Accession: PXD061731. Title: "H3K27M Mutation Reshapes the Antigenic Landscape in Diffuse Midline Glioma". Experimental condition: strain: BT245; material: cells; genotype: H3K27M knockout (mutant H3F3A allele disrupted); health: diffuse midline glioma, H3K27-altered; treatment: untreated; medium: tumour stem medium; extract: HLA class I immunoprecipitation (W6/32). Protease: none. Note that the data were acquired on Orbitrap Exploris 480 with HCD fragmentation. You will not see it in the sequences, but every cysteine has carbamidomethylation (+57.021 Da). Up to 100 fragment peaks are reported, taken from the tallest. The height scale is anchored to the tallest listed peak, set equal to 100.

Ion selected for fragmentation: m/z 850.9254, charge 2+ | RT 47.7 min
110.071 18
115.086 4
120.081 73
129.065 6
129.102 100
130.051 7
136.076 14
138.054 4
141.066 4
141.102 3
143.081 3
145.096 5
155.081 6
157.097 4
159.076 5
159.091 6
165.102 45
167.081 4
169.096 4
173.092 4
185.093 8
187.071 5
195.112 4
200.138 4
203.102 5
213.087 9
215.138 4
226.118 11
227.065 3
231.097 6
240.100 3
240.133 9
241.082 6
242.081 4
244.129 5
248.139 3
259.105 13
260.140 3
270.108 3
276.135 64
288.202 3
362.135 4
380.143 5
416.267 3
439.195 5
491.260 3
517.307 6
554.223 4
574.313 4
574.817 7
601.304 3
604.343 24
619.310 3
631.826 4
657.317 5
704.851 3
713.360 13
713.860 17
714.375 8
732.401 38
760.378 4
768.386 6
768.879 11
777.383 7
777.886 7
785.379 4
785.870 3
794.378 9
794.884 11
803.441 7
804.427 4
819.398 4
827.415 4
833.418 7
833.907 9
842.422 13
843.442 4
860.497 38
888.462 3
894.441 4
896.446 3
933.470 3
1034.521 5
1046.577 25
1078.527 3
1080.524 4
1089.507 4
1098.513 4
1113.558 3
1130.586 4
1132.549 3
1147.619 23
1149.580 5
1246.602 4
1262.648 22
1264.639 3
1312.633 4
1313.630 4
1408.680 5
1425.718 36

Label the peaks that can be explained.
288.202,y2
416.267,y3
517.307,y4
604.343,y5
732.401,y6
860.497,y7
1046.577,y8
1147.619,y9
574.313,y9(2+)
1262.648,y10
631.826,y10(2+)
1425.718,y11
713.360,y11(2+)
777.383,y12(2+)
276.135,b2
439.195,b3
554.223,b4
785.379,b12(2+)
1130.586,y9-NH3
1408.680,y11-NH3
704.851,y11-NH3(2+)
768.386,y12-H2O(2+)
768.879,y12-NH3(2+)
259.105,b2-NH3
248.139,a2
842.422,prec-NH3(2+)
362.135,YDT-H2O internal
380.143,YDT internal
120.081,immonium F
136.076,immonium Y
159.091,immonium W
713.860,y11(2+) isotope
777.886,y12(2+) isotope

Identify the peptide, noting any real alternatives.
1) FQYDTWKQSTQRL	99%

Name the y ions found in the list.
y2, y3, y4, y5, y6, y7, y8, y9, y10, y11 and y12.

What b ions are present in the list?
b2, b3, b4 and b12.

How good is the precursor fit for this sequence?
Calculated m/z: 850.9232; error: +2.6 ppm.

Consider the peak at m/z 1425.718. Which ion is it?
Ion y11 is the peak at m/z 1425.718: the last 11 residues (YDTWKQSTQRL), charge 1+.